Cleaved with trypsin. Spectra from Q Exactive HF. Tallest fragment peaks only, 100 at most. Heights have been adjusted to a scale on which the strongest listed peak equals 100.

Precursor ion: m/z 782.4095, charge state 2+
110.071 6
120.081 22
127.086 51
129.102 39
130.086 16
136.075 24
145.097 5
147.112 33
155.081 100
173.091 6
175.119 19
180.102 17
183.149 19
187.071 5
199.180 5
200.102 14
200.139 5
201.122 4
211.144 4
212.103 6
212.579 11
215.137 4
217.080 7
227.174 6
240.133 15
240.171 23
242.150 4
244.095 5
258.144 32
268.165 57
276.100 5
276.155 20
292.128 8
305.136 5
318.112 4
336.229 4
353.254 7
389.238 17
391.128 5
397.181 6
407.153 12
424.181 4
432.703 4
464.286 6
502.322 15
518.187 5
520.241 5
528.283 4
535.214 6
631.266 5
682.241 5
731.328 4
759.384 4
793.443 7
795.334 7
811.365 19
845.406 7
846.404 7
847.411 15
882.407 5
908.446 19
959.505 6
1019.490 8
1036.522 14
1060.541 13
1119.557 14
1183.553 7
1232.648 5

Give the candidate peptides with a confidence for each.
GPLLM[Oxidation]QDYQLLEK [0.99]

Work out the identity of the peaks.
| m/z | ion |
|---|---|
| 147.112 | y(1) |
| 276.155 | y(2) |
| 389.238 | y(3) |
| 502.322 | y(4) |
| 793.443 | y(6) |
| 1036.522 | y(8) |
| 1183.553 | y(9) |
| 155.081 | b(2) |
| 268.165 | b(3) |
| 528.283 | b(5) |
| 129.102 | y(1)-H2O |
| 130.086 | y(1)-NH3 |
| 258.144 | y(2)-H2O |
| 1119.557 | y(9)-CH4SO |
| 1232.648 | y(10)-CH4SO |
| 464.286 | b(5)-CH4SO |
| 127.086 | a(2) |
| 240.171 | a(3) |
| 183.149 | internal PL-CO |
| 199.180 | internal LL-CO |
| 211.144 | internal PL |
| 227.174 | internal LL |
| 242.150 | internal QL |
| 276.100 | internal M[Oxidation]Q |
| 292.128 | internal YQ |
| 391.128 | internal M[Oxidation]QD |
| 407.153 | internal QDY |
| 520.241 | internal DYQL |
| 535.214 | internal QDYQ |
| 136.075 | imm. Y |

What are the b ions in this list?
b2, b3 and b5.